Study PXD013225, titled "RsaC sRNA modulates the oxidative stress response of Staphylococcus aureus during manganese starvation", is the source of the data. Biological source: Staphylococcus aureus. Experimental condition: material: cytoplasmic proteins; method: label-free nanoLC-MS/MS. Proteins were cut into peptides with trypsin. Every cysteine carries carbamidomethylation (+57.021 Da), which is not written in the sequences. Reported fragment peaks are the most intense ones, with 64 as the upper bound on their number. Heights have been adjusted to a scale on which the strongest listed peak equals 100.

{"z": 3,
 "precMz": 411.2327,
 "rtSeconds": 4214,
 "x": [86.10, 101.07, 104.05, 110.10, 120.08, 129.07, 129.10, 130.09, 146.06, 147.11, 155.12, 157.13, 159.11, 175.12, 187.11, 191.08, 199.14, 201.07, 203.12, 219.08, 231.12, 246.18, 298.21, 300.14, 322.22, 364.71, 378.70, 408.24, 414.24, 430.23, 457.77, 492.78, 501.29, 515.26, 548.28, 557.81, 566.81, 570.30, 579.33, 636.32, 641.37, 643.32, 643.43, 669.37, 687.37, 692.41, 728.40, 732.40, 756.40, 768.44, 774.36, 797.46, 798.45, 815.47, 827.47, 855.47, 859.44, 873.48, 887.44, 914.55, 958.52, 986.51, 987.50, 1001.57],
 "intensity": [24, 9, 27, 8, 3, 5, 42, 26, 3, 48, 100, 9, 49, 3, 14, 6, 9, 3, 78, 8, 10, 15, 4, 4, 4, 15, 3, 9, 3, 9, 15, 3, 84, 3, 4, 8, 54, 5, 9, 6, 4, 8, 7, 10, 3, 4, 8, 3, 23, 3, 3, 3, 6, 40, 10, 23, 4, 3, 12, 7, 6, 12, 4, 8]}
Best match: VMSVGDRQLVK
Match probability: 99%
Next best: none
Modified residues: none | Molecular formula: C52H94N16O16S | Share of listed intensity explained: 65% | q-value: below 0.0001 | Residues whose order the peaks leave open: G5-D6, R7-L9
What each peak is: imm L/I = 86.10 | imm Q = 101.07 | imm M = 104.05 | y1-H2O = 129.10 | y1-NH3 = 130.09 | y1 = 147.11 | internal SV-CO = 159.11 | internal SV = 187.11 | internal MS-CO = 191.08 | internal MS-H2O = 201.07 | a2 = 203.12 | internal MS = 219.08 | b2 = 231.12 | y2 = 246.18 | b3-H2O = 300.14 | y5²⁺ = 322.22 | y7²⁺ = 408.24 | y8²⁺ = 457.77 | y9-NH3²⁺ = 492.78 | y9²⁺ = 501.29 | y10-H2O²⁺ = 557.81 | y10²⁺ = 566.81 | y5 = 643.43 | y7-H2O = 797.46 | y7-NH3 = 798.45 | y7 = 815.47 | y8 = 914.55 | b9 = 986.51 | y9 = 1001.57